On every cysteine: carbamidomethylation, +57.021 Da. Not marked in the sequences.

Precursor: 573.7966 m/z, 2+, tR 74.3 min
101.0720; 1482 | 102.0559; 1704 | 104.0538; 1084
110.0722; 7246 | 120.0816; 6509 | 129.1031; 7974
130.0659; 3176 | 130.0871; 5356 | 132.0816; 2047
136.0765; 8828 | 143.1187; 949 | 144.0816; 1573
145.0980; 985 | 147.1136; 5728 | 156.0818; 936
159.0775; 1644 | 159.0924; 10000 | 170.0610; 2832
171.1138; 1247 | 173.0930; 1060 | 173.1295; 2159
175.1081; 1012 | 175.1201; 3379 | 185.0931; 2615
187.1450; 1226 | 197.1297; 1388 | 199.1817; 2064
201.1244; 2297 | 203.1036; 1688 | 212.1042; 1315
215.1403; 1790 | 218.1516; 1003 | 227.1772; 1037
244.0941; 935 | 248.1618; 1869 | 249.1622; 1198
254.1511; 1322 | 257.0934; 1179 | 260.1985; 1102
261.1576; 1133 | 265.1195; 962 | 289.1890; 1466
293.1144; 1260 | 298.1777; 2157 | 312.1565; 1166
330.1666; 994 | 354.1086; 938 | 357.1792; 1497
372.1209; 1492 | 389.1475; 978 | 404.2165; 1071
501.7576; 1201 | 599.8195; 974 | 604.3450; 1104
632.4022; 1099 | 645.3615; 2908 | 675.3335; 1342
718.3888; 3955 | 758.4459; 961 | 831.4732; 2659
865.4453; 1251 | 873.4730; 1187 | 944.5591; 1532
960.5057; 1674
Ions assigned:
mz,ion
159.09,imm(W)
129.10,y1-H2O
147.11,y1
130.09,y1-NH3
645.36,y7
201.12,y2-NH3
960.51,y10
357.18,internal DIAG
289.19,y3
873.47,y9
404.22,y4
218.15,y2
389.15,b3
758.45,y8
Leading candidate: WSDIAGLDAAK
ID confidence: 99%
PTMs: none | Theoretical neutral mass: 1145.5717 Da | Intensity explained: 32% | Source protein: Vacuolar protein sorting-associated protein 4 (VPS4, Q5AG40) | Residues: 134-144 | Species: Candida albicans

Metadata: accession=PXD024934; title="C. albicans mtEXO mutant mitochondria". Taxon: Candida albicans. Experimental condition: material: isolated mitochondria; extract: FASP trypsin digest. Peptides were generated by digestion with trypsin. Fragment spectra were generated by HCD and measured on LTQ Orbitrap Elite.